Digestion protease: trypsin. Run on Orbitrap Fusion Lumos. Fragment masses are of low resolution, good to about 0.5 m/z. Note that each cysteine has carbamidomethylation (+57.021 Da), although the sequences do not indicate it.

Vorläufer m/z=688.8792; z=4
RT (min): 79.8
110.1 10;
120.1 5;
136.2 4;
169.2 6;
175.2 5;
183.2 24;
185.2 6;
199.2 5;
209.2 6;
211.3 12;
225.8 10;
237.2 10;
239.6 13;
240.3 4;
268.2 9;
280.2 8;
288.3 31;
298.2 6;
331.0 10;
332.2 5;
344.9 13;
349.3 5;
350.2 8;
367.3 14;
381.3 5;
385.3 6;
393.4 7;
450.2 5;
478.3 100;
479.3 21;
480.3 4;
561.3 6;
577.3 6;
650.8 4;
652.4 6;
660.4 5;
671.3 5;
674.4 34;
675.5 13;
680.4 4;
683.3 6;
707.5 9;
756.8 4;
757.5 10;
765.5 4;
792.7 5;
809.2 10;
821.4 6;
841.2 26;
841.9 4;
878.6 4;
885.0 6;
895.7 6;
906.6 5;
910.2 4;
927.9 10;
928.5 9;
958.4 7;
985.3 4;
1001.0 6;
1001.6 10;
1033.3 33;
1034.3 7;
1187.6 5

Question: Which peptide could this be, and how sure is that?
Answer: HVLQPLPLSSPAVIITQHM(ox)PPGFTR [99%]

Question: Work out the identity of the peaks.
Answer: 175.2 = y1 +R, 577.3 = y5, 674.4 = y6 +P, 821.4 = y7 +M(ox), 958.4 = y8 +H, 1187.6 = y10 +TQ, 707.5 = y12++ +II, 792.7 = y14++ +AV, 841.2 = y15++ +P, 927.9 = y17++ +SS, 1033.3 = y19++ +PL, 237.2 = b2 +HV, 350.2 = b3 +L, 478.3 = b4 +Q, 239.6 = b4++, 288.3 = b5++ +P, 344.9 = b6++ +L, 393.4 = b7++ +P, 209.2 = a2, 110.1 = immonium H, 120.1 = immonium F, 479.3 = b4 isotope, 675.5 = y6 isotope

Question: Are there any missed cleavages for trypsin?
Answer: None.

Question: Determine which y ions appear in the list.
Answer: y1, y5, y6, y7, y8, y10, y12, y14, y15, y17 and y19.

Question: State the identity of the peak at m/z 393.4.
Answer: m/z 393.4 corresponds to b7++, i.e. the first 7 residues (HVLQPLP), charge 2+.

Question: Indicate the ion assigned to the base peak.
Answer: m/z 478.3 is due to b4, that is, the first 4 residues (HVLQ), charge 1+.